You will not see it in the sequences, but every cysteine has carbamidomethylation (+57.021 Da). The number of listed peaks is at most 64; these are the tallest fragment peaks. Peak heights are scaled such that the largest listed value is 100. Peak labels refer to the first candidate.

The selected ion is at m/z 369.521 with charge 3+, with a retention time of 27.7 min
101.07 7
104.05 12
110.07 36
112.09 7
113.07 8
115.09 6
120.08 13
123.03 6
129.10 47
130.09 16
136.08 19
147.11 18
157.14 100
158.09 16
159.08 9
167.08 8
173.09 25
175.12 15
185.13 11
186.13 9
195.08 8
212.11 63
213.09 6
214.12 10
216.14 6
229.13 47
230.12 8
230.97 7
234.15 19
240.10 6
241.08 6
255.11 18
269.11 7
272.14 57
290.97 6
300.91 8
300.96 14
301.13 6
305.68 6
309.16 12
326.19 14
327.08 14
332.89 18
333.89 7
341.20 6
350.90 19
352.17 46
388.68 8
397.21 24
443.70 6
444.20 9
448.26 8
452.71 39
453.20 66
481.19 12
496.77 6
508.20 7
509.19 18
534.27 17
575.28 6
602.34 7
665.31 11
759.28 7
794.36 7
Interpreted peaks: 147.11 y1 +K, 234.15 y2 +S, 397.21 y3 +Y, 534.27 y4 +H, 665.31 y5 +M, 794.36 y6 +E, 185.13 b2 +AI, 129.10 y1-H2O, 130.09 y1-NH3, 216.14 y2-H2O, 388.68 y6-H2O 2+, 452.71 y7-H2O 2+, 453.20 y7-NH3 2+, 157.14 a2, 101.07 Imm-Q, 104.05 Imm-M, 110.07 Imm-H, 136.08 Imm-Y
Peptide matches:
1) AIQEMHYSK, 99%
PTMs: none | Elemental formula: C48H75N13O15S | Monoisotopic mass: 1105.5226 Da | Backbone bonds with an ion: 7 of 8 | Organism: Carnobacterium divergens | Residues the ladder does not order: A1-I2

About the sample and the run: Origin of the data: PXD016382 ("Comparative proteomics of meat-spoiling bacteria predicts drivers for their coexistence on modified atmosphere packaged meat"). Conditions of this sample: material: bacterial cells; medium: meat simulation medium; time: exponential growth phase. The sample was digested using trypsin. Note that the data were acquired on Q Exactive HF-X with HCD fragmentation.